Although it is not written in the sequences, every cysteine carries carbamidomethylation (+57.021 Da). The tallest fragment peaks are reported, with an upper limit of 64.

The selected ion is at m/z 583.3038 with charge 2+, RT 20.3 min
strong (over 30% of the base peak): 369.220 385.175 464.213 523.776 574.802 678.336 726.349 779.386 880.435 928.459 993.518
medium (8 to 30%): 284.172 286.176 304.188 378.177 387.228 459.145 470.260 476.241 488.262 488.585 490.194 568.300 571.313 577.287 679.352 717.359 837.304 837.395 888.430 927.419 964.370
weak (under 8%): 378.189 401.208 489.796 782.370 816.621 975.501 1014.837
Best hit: TALTTTISSRD
Chance of being right: 99%
Error: -4.8 ppm
Matched intensity: 48%
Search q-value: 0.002
Precursor neutral mass: 1164.593 Da
Order not fixed by the main ion series: T1-A2, S8-D11
What each peak is:
779.386 y7
880.435 y8
523.776 y10-H2O++
369.220 b4-H2O
574.802 p-NH3++
464.213 y4
993.518 y9
678.336 y6
286.176 b3
571.313 b6-H2O
488.262 b5
470.260 b5-H2O
577.287 y5
387.228 b4
975.501 y9-H2O

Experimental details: Digestion: trypsin. Recorded on Q Exactive.